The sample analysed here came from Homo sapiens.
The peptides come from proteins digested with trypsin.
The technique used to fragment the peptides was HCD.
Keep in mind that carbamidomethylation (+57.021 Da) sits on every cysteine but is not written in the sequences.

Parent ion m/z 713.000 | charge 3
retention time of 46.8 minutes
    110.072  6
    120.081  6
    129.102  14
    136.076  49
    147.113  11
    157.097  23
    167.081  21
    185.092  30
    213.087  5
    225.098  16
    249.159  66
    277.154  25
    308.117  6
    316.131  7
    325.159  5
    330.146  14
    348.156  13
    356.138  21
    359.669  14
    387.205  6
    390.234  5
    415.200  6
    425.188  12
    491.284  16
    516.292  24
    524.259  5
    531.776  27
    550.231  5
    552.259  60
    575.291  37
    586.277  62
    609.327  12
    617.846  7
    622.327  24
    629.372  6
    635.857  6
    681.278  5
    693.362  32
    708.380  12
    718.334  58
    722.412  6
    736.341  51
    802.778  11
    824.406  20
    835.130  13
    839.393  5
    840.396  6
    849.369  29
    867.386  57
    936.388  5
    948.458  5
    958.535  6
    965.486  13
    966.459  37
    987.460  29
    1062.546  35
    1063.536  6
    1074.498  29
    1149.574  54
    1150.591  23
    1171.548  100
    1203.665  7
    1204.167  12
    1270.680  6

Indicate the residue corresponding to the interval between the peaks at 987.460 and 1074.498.
A gap of 87.038 fits serine (S), residue mass 87.032.

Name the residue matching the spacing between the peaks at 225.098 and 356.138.
Gap of 131.040 observed, consistent with residue mass 131.040 for methionine (M).

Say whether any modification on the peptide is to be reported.
Nope.

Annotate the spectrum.
147.113 is y1 +K; 390.234 is y4 +TAA; 491.284 is y5 +T; 622.327 is y6 +M; 693.362 is y7 +A; 824.406 is y8 +M; 987.460 is y9 +Y; 1074.498 is y10 +S; 1171.548 is y11 +P; 586.277 is y11^2; 225.098 is b2 +HS; 356.138 is b3 +M; 552.259 is b5 +PV; 325.159 is b6^2 +P; 736.341 is b7 +S; 867.386 is b8 +M; 966.459 is b9 +V; 129.102 is y1-H2O; 718.334 is b7-H2O; 359.669 is b7-H2O^2; 849.369 is b8-H2O; 425.188 is b8-H2O^2; 839.393 is a8; 157.097 is int PS-CO; 167.081 is int PS-H2O; 185.092 is int PS; 316.131 is int SMP; 330.146 is int PSY-H2O; 348.156 is int PSY; 415.200 is int SMPV; 550.231 is int PSYMA; 681.278 is int PSYMAM; 110.072 is Imm-H; 136.076 is Imm-Y

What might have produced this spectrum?
HSMPVPSMVPSYMAMTTAAK
ID confidence: 0.99
Other candidates: none close

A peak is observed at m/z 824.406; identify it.
Peak m/z 824.406 -> y8: the last 8 residues (MAMTTAAK), charge 1+.